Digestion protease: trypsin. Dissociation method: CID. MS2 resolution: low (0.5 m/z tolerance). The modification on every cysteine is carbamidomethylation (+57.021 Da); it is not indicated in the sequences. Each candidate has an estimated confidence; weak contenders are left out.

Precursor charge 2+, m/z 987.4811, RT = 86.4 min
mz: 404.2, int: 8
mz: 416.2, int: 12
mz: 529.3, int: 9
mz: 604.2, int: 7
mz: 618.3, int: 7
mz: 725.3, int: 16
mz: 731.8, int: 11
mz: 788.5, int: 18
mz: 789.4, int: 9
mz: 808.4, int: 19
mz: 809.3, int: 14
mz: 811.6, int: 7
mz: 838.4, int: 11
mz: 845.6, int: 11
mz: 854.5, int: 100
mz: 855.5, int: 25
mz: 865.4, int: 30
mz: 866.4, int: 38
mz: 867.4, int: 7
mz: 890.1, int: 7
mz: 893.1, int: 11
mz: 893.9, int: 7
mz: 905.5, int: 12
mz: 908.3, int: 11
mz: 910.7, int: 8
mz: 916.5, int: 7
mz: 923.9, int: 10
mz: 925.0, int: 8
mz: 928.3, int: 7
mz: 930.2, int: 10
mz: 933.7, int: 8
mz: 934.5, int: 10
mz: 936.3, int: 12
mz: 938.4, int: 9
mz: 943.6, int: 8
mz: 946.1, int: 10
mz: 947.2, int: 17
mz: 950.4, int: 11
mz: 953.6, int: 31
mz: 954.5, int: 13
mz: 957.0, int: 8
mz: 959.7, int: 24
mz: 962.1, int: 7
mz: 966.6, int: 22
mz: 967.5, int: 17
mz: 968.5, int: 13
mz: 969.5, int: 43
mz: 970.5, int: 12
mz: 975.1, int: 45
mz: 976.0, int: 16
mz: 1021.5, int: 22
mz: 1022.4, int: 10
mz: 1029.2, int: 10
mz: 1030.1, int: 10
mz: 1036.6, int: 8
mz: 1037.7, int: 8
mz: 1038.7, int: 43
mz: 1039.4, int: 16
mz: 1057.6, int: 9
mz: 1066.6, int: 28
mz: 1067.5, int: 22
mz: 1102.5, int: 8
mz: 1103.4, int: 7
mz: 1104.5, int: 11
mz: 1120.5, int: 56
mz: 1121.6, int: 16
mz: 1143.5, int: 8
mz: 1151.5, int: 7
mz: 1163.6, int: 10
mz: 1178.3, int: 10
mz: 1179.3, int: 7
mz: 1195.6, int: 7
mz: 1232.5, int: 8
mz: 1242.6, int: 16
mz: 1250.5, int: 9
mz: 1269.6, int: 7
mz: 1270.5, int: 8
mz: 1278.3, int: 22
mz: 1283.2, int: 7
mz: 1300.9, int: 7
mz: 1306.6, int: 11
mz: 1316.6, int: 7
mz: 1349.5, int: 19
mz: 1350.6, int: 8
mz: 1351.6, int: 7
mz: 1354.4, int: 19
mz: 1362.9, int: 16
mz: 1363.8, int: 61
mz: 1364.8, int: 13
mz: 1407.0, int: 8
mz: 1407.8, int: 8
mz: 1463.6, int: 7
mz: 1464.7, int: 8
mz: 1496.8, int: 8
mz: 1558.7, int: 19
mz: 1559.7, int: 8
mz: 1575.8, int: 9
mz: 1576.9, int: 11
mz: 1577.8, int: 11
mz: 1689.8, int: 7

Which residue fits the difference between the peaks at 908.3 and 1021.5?
A residue mass of 113.1, that of leucine or isoleucine (L/I), matches the observed gap of 113.2.

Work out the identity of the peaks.
416.2 = y4, 529.3 = y5, 854.5 = y8, 953.6 = y9, 1066.6 = y10, 1195.6 = y11, 1496.8 = y13, 930.2 = y17^2, 908.3 = b8, 1021.5 = b9, 1120.5 = b10, 1316.6 = b12, 1558.7 = b14, 1363.8 = y12-H2O, 1102.5 = b10-H2O, 855.5 = y8 iso1, 954.5 = y9 iso1, 1022.4 = b9 iso1, 1067.5 = y10 iso1, 1103.4 = b10-H2O iso1, 1121.6 = b10 iso1, 1559.7 = b14 iso1

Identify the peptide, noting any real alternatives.
DSGAFDWEIVPVEIPSGR
Est. probability: 0.99

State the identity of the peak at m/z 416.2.
What appears at m/z 416.2 is y4, namely the last 4 residues (PSGR), charge 1+.

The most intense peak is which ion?
What appears at m/z 854.5 is y8, namely the last 8 residues (PVEIPSGR), charge 1+.